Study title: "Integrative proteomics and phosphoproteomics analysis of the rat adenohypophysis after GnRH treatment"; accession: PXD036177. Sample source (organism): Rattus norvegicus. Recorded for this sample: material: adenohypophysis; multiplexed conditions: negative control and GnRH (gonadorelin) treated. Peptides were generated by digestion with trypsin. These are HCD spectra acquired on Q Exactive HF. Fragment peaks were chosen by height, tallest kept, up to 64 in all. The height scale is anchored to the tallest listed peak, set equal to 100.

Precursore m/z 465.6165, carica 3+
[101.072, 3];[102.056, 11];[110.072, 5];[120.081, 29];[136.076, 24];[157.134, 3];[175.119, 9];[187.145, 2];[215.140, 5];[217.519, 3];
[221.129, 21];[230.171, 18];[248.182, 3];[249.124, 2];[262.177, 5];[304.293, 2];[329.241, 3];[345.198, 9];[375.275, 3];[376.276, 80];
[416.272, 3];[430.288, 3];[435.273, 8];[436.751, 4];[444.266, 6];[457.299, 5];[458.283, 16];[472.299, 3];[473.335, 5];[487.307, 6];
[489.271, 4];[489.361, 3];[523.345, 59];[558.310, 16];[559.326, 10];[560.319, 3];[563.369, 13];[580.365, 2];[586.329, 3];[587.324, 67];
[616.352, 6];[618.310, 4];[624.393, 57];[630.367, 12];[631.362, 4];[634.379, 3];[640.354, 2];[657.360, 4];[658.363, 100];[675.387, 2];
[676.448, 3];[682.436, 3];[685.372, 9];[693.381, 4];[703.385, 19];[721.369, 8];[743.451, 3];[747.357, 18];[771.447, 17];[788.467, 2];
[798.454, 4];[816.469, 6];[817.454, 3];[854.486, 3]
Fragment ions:
376.276: y1
523.345: y2
262.177: y2^2
624.393: y3
345.198: b1
458.283: b2
587.324: b3
658.363: b4
771.447: b5
640.354: b4-18
854.486: b6-18
430.288: a2
559.326: a3
630.367: a4
743.451: a5
187.145: internal IT-28
215.140: internal IT
221.129: internal TF-28
249.124: internal TF
102.056: E immonium
120.081: F immonium
230.171: cleaved tag
Suggested sequence: [+229.1629]-DLEAITFK[+229.1629]
Est. probability: 99%
Competing matches: none close
Theoretical neutral mass: 1393.8223 Da; Precursor mass error: +3.9 ppm; Intensity explained: 68%; Precursor neutral mass: 1393.828 Da; Residues whose order the peaks leave open: none